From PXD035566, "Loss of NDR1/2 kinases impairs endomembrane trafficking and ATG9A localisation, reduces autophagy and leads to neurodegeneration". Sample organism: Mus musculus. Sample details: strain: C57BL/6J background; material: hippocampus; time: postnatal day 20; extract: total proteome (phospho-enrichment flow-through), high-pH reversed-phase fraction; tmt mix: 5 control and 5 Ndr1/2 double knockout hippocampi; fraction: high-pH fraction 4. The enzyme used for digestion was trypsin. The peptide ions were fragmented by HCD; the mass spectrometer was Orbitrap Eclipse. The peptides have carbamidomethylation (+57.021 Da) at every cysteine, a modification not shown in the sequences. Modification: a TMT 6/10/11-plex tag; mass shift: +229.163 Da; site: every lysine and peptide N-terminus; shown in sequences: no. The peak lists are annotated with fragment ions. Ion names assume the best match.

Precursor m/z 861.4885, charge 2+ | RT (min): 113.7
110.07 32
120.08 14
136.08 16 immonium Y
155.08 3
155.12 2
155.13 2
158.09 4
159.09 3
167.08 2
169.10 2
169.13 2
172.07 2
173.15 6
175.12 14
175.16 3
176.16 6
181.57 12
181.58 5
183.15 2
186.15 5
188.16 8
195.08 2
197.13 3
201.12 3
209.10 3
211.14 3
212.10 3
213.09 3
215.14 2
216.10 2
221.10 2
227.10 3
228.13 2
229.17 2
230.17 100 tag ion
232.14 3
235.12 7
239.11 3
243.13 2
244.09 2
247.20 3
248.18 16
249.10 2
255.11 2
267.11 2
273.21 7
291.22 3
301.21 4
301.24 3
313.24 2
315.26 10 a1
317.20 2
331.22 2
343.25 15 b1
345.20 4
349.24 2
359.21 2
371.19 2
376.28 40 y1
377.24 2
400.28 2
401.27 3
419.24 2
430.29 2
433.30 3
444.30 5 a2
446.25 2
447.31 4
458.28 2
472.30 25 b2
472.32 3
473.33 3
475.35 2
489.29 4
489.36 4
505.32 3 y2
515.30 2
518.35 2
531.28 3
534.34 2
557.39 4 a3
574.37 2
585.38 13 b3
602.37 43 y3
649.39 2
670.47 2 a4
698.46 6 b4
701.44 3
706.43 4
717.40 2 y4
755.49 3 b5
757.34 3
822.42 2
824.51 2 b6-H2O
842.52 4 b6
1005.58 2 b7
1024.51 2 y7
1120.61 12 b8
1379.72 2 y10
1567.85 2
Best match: IELLGSYDPQ[Deamidated]K 99%
Monoisotopic mass: 1720.9653 Da
Bonds covered: 10 of 10
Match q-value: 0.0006